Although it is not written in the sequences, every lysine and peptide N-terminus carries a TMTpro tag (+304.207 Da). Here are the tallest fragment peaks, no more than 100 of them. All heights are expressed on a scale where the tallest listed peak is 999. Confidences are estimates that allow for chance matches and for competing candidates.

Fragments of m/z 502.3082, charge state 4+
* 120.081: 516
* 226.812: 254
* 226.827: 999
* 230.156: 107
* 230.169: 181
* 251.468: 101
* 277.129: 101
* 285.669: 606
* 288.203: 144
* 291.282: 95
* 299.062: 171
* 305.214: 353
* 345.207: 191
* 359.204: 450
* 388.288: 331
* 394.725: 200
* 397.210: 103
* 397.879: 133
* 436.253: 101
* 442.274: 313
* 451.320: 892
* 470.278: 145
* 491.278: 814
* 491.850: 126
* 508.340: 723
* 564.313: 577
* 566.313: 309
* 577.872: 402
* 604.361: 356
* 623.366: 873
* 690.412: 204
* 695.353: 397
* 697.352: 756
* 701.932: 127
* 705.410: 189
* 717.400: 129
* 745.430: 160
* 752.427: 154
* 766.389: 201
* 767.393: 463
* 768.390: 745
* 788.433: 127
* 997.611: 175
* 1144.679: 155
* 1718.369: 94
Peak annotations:
- immonium F, 120.081
- cleaved tag, 305.214
- y1, 451.320
- b2, 491.278
- y3²⁺, 491.850
- y5²⁺, 577.872
- b3, 604.361
- y7²⁺, 701.932
- b4, 705.410
- int. FGDK, 752.427
Ranking:
* GEITFGDKVK (secure, 99%)
PTMs: only the fixed ones | Chemical formula: C73[13C]21H155N15[15N]6O25 | Monoisotopic mass: 2005.2030 Da | Explained intensity: 27% | Protein match: Serine protease, subtilase family (Bd2269, Q6MKV8) | Location: 404-413 | Measured neutral mass: 2005.204 Da
Probably co-isolated: MAGMAIDGK, charge 3, m/z 501.28; its peaks: y2 508.340, b3 564.313, y3 623.366, b4 695.353, b5 766.389

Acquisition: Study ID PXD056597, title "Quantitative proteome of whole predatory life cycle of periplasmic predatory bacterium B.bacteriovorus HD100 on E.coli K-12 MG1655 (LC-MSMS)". Sample source (organism): Bdellovibrio bacteriovorus HD100. Proteolysis was carried out with trypsin. Spectra from Orbitrap Fusion Lumos.